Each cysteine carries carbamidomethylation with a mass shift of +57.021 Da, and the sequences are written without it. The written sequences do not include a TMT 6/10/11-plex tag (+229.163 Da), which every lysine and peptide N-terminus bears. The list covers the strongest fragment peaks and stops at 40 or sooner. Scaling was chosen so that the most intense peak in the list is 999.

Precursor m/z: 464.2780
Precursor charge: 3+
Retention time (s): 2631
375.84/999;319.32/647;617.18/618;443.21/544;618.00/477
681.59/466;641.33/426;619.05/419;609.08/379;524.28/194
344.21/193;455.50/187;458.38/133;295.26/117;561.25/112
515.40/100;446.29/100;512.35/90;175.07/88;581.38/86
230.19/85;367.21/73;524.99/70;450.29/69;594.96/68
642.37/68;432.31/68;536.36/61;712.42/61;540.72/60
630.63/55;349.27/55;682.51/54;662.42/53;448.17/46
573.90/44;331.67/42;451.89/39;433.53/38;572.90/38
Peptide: NPAEAFKR, 95%
PTMs: only the fixed ones | Chemical formula: C57[13C]8H105N15[15N]2O16 | Calculated monoisotopic mass: 1389.8134 Da | Precursor error: -0.9 ppm | Intensity explained: 37% | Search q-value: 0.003 | Source protein: Ankyrin repeat domain-containing protein 50 (ANKRD50, Q9ULJ7) | Protein positions: 164-171 | Protein's organism: Homo sapiens | Residues whose order the peaks leave open: P2-A3, F6-K7
Marked peaks: [(375.84, "y4++"), (641.33, "b4"), (609.08, "b7++"), (524.28, "y7++"), (344.21, "b1"), (458.38, "parent-H2O+++"), (515.40, "y2-NH3 or y7-H2O++"), (512.35, "b3"), (175.07, "y1"), (642.37, "b4 M+1"), (712.42, "b5"), (662.42, "y3-NH3")]

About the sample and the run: Species sampled: Homo sapiens. Conditions of this sample: fraction: 17. Protease used: trypsin. Measured on Orbitrap Fusion Lumos (CID). MS2 resolution: low (0.5 m/z tolerance).